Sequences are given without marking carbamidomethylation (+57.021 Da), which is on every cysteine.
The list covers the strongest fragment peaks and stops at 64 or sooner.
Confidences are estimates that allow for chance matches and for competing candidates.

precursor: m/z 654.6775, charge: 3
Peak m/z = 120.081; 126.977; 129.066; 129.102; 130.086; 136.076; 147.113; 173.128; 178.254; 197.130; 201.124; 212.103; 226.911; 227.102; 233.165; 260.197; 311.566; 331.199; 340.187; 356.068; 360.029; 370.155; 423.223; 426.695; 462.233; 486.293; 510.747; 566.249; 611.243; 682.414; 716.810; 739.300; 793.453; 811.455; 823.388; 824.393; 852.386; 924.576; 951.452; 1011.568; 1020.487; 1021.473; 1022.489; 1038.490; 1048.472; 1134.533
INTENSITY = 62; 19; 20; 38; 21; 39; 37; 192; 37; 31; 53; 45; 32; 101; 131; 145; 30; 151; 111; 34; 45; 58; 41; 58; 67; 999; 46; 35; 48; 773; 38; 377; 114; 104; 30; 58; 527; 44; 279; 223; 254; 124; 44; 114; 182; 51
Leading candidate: TNEHEQLVSIEPVPELK (confidence 99%)
Elemental formula: C86H140N22O30 | Calculated mass: 1961.0106 Da | Mass error: +0.1 ppm | Explained intensity: 75% | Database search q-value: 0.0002 | Protein's organism: Trichoplusia ni | Residues whose order the peaks leave open: T1-E5, P12-V13, P14-E15
Fragment ions: 147.11: y1 | 260.20: y2 | 486.29: y4 | 682.41: y6 | 811.46: y7 | 1011.57: y9 | 611.24: b5 | 739.30: b6 | 370.16: b6^2 | 852.39: b7 | 426.70: b7^2 | 951.45: b8 | 1038.49: b9 | 129.10: y1-H2O | 130.09: y1-NH3 | 793.45: y7-H2O | 510.75: b9-H2O^2 | 824.39: a7 | 173.13: int(SI-CO) | 197.13: int(PV) | 201.12: int(SI) | 227.10: int(EP) | 340.19: int(IEP) | 423.22: int(EPVP)

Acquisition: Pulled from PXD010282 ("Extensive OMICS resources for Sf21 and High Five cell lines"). The study's record names Spodoptera frugiperda and Trichoplusia ni. Conditions of this sample: strain: High Five; material: cells; extract: tryptic peptides, high pH reversed-phase prefractionated; method: MaxQuant Andromeda peak list, HCD FTMS. The digest was prepared with trypsin. The software merged each recognised isotope cluster into one peak at charge 1.